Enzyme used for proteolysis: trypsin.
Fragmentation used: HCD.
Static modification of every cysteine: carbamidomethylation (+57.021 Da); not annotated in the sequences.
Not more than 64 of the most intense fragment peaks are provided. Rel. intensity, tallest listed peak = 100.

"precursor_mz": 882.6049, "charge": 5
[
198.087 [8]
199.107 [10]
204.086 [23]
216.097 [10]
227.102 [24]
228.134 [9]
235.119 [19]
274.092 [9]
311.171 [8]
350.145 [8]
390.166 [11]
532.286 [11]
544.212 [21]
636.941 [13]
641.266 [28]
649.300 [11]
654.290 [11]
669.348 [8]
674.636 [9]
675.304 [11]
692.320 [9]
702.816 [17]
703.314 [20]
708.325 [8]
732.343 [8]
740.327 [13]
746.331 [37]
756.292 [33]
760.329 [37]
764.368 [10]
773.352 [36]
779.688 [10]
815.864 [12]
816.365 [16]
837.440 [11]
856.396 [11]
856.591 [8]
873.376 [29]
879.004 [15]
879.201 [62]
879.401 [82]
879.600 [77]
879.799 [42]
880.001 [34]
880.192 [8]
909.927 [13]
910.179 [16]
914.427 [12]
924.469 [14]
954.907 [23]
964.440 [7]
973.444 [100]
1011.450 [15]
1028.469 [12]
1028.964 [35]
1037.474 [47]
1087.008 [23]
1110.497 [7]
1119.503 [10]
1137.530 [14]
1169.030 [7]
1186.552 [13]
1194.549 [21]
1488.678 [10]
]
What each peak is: y4 = 532.29, y5 +H = 669.35, y7 +PA = 837.44, y8 +S = 924.47, y10 +FD = 1186.55, y13 +NST = 1488.68, y17(2+) = 973.44, y17(3+) = 649.30, y18(2+) +Q = 1037.47, y19(2+) +V = 1087.01, y20(2+) +T = 1137.53, y21(2+) +N = 1194.55, b3 +DPH = 350.15, b5 +YQ = 641.27, b6 +D = 756.29, b13(2+) = 703.31, b14(2+) +N = 760.33, b16(2+) +PE = 873.38, b17(2+) +Y = 954.91, b17(3+) = 636.94, b18(2+) +L = 1011.45, b18(3+) = 674.64, b20(3+) +NT = 746.33, y17-H2O(2+) = 964.44, y18-H2O(2+) = 1028.47, y18-NH3(2+) = 1028.96, precursor-H2O(5+) = 879.00, precursor-NH3(5+) = 879.20, internal NT-H2O = 198.09, internal PT = 199.11, internal NT = 216.10, internal PE = 227.10, internal LN = 228.13, internal PH = 235.12, internal PEY = 390.17, internal HYQD = 544.21, precursor-NH3(5+) isotope = 879.40, precursor-NH3(5+) 2nd isotope = 879.60, precursor-NH3(5+) 3rd isotope = 879.80
Ranked matches: {"DPHYQDPHSTAVGNPEYLNTVQPTCVNSTFDSPAHWAQK": "strong, 90%"}
PTMs: only the fixed ones; Calculated monoisotopic mass: 4407.9880 Da; Intensity explained: 75%; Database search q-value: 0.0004; Residues the ladder does not order: D1-H3, Y4-Q5, P7-G13, P15-E16, P23-V26, N27-T29, F30-D31, P33-A34, W36-K39